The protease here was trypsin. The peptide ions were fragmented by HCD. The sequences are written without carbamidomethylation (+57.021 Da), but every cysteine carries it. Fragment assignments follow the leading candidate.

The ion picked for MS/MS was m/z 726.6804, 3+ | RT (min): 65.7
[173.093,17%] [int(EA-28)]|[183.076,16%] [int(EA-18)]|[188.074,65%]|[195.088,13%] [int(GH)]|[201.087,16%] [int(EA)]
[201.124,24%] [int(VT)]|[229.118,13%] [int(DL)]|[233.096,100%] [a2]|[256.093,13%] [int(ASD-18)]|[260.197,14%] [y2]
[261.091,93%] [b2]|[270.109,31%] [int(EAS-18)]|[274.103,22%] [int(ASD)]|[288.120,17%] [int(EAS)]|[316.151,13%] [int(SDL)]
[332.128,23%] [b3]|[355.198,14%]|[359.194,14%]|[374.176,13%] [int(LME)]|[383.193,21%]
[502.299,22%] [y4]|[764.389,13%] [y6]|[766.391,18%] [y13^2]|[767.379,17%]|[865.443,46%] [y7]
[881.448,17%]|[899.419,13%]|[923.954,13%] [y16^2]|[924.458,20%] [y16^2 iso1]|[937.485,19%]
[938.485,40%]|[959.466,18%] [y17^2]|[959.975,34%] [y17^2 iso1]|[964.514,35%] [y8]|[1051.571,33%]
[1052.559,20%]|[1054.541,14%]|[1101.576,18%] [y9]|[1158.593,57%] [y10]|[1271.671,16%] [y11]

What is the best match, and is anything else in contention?
1. MEASDLMEIGHVTFDQNLK, probability 99%